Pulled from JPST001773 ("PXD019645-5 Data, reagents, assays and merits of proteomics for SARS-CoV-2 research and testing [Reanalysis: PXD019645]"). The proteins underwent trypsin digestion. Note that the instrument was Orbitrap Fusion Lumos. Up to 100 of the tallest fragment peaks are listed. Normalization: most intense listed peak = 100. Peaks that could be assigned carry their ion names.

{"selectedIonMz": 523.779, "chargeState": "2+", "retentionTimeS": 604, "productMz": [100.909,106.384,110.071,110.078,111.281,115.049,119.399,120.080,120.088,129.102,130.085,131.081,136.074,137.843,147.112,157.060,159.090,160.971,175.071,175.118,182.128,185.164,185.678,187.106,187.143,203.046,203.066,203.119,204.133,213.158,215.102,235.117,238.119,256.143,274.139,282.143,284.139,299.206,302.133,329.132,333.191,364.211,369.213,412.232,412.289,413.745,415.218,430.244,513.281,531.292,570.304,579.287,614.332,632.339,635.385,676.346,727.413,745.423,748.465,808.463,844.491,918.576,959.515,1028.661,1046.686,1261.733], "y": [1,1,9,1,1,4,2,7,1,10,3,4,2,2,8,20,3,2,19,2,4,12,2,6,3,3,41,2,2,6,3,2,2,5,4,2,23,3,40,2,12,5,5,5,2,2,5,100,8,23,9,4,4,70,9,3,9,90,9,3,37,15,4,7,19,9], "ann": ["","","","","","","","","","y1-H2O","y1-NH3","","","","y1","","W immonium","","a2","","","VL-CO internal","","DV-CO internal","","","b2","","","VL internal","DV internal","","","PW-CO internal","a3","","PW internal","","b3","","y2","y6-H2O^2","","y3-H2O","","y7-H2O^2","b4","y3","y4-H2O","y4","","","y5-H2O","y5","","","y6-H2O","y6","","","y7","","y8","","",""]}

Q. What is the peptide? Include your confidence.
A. SDVLTTPWK - near certain

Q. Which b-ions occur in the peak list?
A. b2, b3 and b4.

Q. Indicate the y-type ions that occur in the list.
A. y1, y2, y3, y4, y5, y6, y7 and y8.

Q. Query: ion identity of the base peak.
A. m/z 430.244, ion y3, the last 3 residues (PWK), charge 1+.

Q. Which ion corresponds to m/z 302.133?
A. m/z: 302.133 | Ion: b3 | Description: the first 3 residues (SDV), charge 1+